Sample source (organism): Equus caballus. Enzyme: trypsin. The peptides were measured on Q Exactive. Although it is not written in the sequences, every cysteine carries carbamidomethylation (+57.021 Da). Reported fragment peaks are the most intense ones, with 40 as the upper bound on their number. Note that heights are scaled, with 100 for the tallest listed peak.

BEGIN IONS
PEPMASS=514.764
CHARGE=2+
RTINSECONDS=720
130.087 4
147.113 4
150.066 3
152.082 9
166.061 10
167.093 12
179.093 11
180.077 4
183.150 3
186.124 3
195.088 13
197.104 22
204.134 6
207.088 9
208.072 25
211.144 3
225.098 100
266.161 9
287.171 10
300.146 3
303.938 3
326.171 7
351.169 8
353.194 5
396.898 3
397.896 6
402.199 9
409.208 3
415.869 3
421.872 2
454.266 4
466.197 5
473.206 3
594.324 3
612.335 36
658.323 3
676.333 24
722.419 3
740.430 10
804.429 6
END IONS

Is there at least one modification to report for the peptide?
Yes; oxidation on M7.

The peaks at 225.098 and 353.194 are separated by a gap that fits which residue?
For a gap of 128.096, the match is lysine (K), with residue mass 128.095.

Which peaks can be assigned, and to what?
147.11  y1
204.13  y2
351.17  y3
466.20  y4
676.33  y6
804.43  y7
225.10  b2
353.19  b3
130.09  y1-NH3
186.12  y2-H2O
287.17  y3-CH4SO
402.20  y4-CH4SO
612.34  y6-CH4SO
658.32  y6-H2O
740.43  y7-CH4SO
207.09  b2-H2O
197.10  a2
183.15  int(PL-CO)
211.14  int(PL)
266.16  int(HK)
326.17  int(PLD)
454.27  int(KPLD)
473.21  int(PLDM[Oxidation])

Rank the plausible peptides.
SHKPLDM[Oxidation]GK
Estimated confidence: 0.99

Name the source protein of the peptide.
C4a anaphylatoxin (LOC100059239, A0A9L0R7H5), residues 615 to 623.